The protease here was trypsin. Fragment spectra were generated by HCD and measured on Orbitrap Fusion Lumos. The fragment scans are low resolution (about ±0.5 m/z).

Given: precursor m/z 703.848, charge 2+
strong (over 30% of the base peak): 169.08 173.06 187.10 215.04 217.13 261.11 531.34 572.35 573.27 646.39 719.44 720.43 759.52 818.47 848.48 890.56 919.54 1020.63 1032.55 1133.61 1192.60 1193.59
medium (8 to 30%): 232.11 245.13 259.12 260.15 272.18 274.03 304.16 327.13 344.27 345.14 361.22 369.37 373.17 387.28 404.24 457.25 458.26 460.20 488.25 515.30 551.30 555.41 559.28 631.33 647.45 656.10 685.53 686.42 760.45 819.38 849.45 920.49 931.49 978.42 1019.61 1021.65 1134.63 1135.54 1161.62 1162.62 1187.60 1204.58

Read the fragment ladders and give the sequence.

Precursor (2+) at m/z 703.848: neutral mass 1405.681 Da.

y series read C-terminus first; origin at water plus a proton (19.018):
y2 232.11: +213.09 = a mass that would fit G + R, or N + V
y3 345.14: +113.03 = L/I
y4 458.26: +113.12 = L/I
y5 515.30: +57.04 = G
y6 572.35: +57.05 = G
y7 719.44: +147.09 = F
y8 848.48: +129.04 = E
y9 919.54: +71.06 = A
y10 1020.63: +101.09 = T
y11 1135.54: +114.91 = D
y12 1192.60: +57.06 = G
Remainder from the last y ion to MH+: 214.09 = a mass that would fit D + V, or L/I + T

b series (read from the N-terminus; start 1.007, a proton):
b2 215.04: +214.03 = a mass that would fit D + V, or L/I + T
b3 272.18: +57.14 = G
b4 387.28: +115.10 = D
b5 488.25: +100.97 = T
b6 559.28: +71.03 = A

Together the steps give [gap 214.03]GDTAEFGGLL[gap 213.09], with each open stretch written as its mass. Each L may be isoleucine.

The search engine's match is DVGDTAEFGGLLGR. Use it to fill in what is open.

DV accounts for the 214.03 gap (calc. 214.095).
GR accounts for the 213.09 gap (calc. 213.123).
Calculated mass 1405.684 Da; observed 1405.681 Da.

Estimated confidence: 0.99
Interpreted peaks:
| m/z | ion |
|---|---|
| 719.44 | y7 |
| 187.10 | a2 |
| 646.39 | y13^2+ |
| 1192.60 | y12 |
| 848.48 | y8 |
| 572.35 | y6 |
| 919.54 | y9 |
| 1020.63 | y10 |
| 720.43 | y7 13C |
| 1193.59 | y12 13C |
| 215.04 | b2 |
| 387.28 | b4 |
| 488.25 | b5 |
| 1021.65 | y10 13C |
| 515.30 | y5 |
| 920.49 | y9 13C |
| 849.45 | y8 13C |
| 345.14 | y3 |
| 1135.54 | y11 |
| 931.49 | b10-18 |
| 458.26 | y4 |
| 327.13 | y3-18 |
| 460.20 | a5 |
| 1204.58 | a13 |
| 559.28 | b6 |
| 555.41 | y6-17 |
| 272.18 | b3 |
| 232.11 | y2 |